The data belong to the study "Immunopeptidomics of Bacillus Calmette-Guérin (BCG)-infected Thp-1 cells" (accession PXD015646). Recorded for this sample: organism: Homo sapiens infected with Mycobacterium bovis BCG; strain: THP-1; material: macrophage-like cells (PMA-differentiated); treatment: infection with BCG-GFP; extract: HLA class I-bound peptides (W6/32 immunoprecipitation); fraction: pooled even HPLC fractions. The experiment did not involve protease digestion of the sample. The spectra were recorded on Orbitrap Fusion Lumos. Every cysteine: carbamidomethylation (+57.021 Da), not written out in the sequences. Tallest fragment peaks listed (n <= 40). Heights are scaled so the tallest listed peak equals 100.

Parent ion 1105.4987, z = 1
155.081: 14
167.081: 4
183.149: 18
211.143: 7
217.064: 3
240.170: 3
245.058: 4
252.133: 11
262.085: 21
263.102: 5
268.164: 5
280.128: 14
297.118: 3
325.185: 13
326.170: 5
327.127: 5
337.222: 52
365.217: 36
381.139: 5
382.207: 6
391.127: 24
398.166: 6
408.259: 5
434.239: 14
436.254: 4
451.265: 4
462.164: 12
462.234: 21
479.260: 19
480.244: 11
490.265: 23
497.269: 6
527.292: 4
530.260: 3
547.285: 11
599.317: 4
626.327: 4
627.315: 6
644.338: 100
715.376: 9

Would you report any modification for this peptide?
Yes, the following: oxidation on M1.

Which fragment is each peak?
280.128 -> y2, 490.265 -> y4, 547.285 -> y5, 644.338 -> y6, 715.376 -> y7, 262.085 -> b2, 391.127 -> b3, 462.164 -> b4, 530.260 -> y5-NH3, 627.315 -> y6-NH3, 327.127 -> b3-CH4SO, 398.166 -> b4-CH4SO, 155.081 -> int. PG, 183.149 -> int. PI-CO, 211.143 -> int. PI, 252.133 -> int. PGP, 268.164 -> int. GPI, 325.185 -> int. PIN, 365.217 -> int. PGPI, 382.207 -> int. GPIN, 479.260 -> int. PGPIN

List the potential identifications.
1. M[Oxidation]NEAPGPINF	firm, 99%

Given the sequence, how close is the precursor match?
Theoretical m/z = 1105.4983, thus error = +0.4 ppm.